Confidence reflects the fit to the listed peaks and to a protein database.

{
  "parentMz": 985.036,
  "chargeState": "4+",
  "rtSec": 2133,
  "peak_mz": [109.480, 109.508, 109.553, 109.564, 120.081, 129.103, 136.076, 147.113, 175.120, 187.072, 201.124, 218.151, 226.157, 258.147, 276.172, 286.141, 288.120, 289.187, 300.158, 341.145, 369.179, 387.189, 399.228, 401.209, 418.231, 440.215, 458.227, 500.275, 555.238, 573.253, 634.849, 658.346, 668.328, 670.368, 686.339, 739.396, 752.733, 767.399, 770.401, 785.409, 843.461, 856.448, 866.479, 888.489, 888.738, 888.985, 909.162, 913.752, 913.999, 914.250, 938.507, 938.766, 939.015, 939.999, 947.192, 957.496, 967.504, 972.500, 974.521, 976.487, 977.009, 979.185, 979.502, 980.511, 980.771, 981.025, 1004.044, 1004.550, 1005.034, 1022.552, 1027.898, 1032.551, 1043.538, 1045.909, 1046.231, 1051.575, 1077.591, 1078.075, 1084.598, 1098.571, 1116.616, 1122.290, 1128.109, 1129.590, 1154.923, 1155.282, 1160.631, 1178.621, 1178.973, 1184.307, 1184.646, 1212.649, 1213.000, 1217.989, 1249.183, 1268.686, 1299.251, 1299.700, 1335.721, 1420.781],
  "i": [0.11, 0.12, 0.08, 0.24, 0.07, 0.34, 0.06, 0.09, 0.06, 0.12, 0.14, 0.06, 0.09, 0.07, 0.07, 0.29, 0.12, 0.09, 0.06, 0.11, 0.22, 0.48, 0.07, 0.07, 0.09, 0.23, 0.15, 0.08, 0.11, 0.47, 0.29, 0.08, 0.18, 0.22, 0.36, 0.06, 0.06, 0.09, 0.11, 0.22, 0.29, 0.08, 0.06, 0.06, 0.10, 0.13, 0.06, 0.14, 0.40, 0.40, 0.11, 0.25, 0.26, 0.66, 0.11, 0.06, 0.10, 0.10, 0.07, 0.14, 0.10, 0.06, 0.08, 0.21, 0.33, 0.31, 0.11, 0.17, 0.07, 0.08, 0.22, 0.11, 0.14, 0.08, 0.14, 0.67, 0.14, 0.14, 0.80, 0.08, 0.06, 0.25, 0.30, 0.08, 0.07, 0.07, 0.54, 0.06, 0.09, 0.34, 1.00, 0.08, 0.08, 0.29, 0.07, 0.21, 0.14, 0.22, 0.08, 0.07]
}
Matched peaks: 147.113 is y1; 218.151 is y2; 289.187 is y3; 418.231 is y4; 843.461 is y8; 972.500 is y9; 1043.538 is y10; 1268.686 is y12; 634.849 is y12^2; 670.368 is y13^2; 770.401 is y15^2; 939.999 is y18^2; 1004.044 is y19^2; 1077.591 is y20^2; 1128.109 is y21^2; 1184.646 is y22^2; 866.479 is y24^3; 909.162 is y25^3; 947.192 is y26^3; 1027.898 is y28^3; 1051.575 is y29^3; 1084.598 is y30^3; 1122.290 is y31^3; 1160.631 is y32^3; 1184.307 is y33^3; 1217.989 is y34^3; 913.752 is y34^4; 187.072 is b2; 286.141 is b3; 387.189 is b4; 458.227 is b5; 573.253 is b6; 686.339 is b7; 785.409 is b8; 856.448 is b9; 1098.571 is b11; 1299.700 is b24^2; 129.103 is y1-18; 201.124 is y2-17; 401.209 is y4-17; 658.346 is y6-17; 369.179 is b4-18; 440.215 is b5-18; 555.238 is b6-18; 668.328 is b7-18; 767.399 is b8-18; 957.496 is b18-17^2; 258.147 is a3; 980.771 is precursor-17^4; 226.157 is internal KP; 276.172 is internal FK; 288.120 is internal TAD; 300.158 is internal ADI; 399.228 is internal ADIV; 120.081 is immonium F; 913.999 is y34^4 isotope; 914.250 is y34^4 2nd isotope; 981.025 is precursor-17^4 isotope; 1004.550 is y19^2 isotope
Top hit: ADVTADIVAELNKTQITFKPIEAEAPKAEPAKEEAAK (firm)
Mods: none
Formula: C174H286N44O59
Monoisotopic mass: 3936.0732 Da
Matched intensity: 76%
Cleavages seen: 26 of 36
Protein: Lipoprotein, putative (DVU_1537, Q72BU7)
Position in protein: 136-172
Observed mass: 3936.115 Da
Order not shown by the fragments: A1-D2, E10-L11, T14-Q15, P20-E22, A23-E24, P26-K27, P30-E33

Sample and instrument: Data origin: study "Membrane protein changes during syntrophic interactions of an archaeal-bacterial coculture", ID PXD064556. The study covers Nitratidesulfovibrio vulgaris str. Hildenborough and Methanococcus maripaludis S2. Sample conditions: material: whole cells; medium: CCMA medium, anaerobic, 37 °C; time: stationary phase. The digest was prepared with trypsin. Fragment spectra were generated by HCD and measured on Orbitrap Exploris 480.